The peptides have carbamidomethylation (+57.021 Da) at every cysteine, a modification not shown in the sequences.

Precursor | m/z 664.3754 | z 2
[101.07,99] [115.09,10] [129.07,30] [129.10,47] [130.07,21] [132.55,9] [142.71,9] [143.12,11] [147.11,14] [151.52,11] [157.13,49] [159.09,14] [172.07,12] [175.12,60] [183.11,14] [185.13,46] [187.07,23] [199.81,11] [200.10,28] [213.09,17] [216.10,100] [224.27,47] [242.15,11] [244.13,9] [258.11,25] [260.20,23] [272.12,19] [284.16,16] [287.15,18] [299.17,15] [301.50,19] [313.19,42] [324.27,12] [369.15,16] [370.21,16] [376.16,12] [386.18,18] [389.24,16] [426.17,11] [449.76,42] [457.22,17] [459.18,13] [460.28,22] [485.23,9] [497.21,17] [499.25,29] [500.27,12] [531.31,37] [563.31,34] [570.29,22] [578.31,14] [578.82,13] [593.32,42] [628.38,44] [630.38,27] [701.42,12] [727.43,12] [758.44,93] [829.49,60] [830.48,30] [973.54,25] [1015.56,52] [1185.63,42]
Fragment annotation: 101.07 is imm Q; 129.10 is y1-H2O; 147.11 is y1; 157.13 is a2; 159.09 is imm W; 185.13 is b2; 200.10 is int(AGA); 242.15 is int(AVA); 260.20 is y2; 272.12 is int(AAE); 299.17 is int(AGAV); 313.19 is b3; 386.18 is int(AQW); 389.24 is y3; 457.22 is int(AQWA); 460.28 is y4; 531.31 is y5; 563.31 is y11-H2O(2+); 630.38 is y6; 701.42 is y7; 758.44 is y8; 829.49 is y9; 1015.56 is y10
Leading candidate: IAQWAGAVAAEIK
Posterior probability: 0.99
Mods: none; Calculated mass: 1326.7296 Da; Intensity explained: 47%; Cleavages seen: 11 of 12; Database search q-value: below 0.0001; Residues whose order the peaks leave open: I1-A2

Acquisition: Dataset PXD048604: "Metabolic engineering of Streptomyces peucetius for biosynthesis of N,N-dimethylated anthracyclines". Species sampled: Streptomyces peucetius subsp. caesius. Peptides were produced with trypsin as the protease. For these measurements the instrument was Q Exactive HF and fragmentation was done by HCD.